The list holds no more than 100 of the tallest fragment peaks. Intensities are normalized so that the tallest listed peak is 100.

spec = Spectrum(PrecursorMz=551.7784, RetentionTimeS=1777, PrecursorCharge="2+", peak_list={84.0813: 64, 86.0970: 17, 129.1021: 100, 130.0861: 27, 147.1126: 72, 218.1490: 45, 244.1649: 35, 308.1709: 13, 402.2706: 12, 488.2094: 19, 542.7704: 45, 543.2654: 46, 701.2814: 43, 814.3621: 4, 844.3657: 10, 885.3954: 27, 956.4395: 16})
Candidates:
- QADRDDIAAK, highly likely, 90%
Modified residues: none | Chemical formula: C44H75N15O18 | Precursor error: +0.7 ppm | Cleavages seen: 4 of 9 | Source protein: Fe-S oxidoreductase (PP_0800, Q88PP8) | Residues: 164-173 | Organism: Pseudomonas putida | Neutral mass: 1101.542 Da | Order not fixed by the main ion series: Q1-D6
Peak annotations:
- 84.08: imm(K-NH3)
- 86.10: imm(L/I)
- 129.10: y1-H2O
- 130.09: y1-NH3
- 147.11: y1
- 218.15: y2
- 402.27: y4
- 542.77: prec-H2O++
- 543.27: prec-NH3++
- 701.28: b6
- 814.36: b7
- 885.40: b8
- 956.44: b9

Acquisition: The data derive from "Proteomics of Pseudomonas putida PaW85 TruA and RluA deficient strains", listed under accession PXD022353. The sample is from Pseudomonas putida KT2440. Sample details: strain: PaW85 (KT2440 isogenic); material: whole cells; genotype: truA deletion; medium: M9 glucose + casamino acids; time: mid-log phase. Proteins were digested with trypsin. Recorded on LTQ Orbitrap XL.